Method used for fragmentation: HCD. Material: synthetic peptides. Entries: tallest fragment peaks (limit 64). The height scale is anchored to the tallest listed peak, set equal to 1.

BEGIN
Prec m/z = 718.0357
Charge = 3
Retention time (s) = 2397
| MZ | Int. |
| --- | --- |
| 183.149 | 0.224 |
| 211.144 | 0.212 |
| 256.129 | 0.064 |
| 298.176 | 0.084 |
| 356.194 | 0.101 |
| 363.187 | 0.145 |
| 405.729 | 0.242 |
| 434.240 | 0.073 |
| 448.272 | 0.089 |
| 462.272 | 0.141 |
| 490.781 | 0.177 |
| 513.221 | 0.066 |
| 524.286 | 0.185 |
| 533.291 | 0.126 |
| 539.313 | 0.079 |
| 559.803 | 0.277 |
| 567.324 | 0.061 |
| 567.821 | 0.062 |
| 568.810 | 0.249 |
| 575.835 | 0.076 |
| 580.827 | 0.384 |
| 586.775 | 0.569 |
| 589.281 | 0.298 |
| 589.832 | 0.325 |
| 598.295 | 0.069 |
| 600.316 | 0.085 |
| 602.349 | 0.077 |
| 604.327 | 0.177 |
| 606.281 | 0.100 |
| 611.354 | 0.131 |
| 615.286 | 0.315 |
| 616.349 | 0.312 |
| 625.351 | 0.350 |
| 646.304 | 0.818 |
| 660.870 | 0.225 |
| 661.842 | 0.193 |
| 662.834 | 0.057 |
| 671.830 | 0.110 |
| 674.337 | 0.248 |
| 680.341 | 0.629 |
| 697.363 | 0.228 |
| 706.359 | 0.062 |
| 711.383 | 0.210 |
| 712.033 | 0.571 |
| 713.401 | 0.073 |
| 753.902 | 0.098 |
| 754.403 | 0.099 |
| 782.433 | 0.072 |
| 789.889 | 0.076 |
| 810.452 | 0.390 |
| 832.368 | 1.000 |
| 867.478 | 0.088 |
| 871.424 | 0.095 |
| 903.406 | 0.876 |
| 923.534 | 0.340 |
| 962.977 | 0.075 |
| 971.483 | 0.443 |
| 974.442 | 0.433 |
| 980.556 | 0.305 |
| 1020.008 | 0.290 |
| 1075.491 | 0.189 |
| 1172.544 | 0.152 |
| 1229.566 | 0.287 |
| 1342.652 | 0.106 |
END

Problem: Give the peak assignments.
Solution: {"363.187": "y3", "589.281": "y5", "646.304": "y6", "832.368": "y8", "903.406": "y9", "974.442": "y10", "1075.491": "y11", "1172.544": "y12", "586.775": "y12(2+)", "1229.566": "y13", "615.286": "y13(2+)", "1342.652": "y14", "671.830": "y14(2+)", "789.889": "y16(2+)", "871.424": "y17(2+)", "971.483": "y19(2+)", "1020.008": "y20(2+)", "680.341": "y20(3+)", "211.144": "b2", "298.176": "b3", "711.383": "b6", "356.194": "b6(2+)", "810.452": "b7", "405.729": "b7(2+)", "923.534": "b8", "462.272": "b8(2+)", "980.556": "b9", "490.781": "b9(2+)", "539.313": "b10(2+)", "589.832": "b11(2+)", "625.351": "b12(2+)", "660.870": "b13(2+)", "753.902": "b15(2+)", "606.281": "y13-H2O(2+)", "580.827": "b11-H2O(2+)", "616.349": "b12-H2O(2+)", "183.149": "a2", "712.033": "parent-H2O(3+)", "256.129": "int(GPT)", "598.295": "int(PSLYH)", "697.363": "int(PSLYHV)", "754.403": "b15(2+) isotope"}

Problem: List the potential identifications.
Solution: LPSLYHVLGPTAADAGPESEK [99%]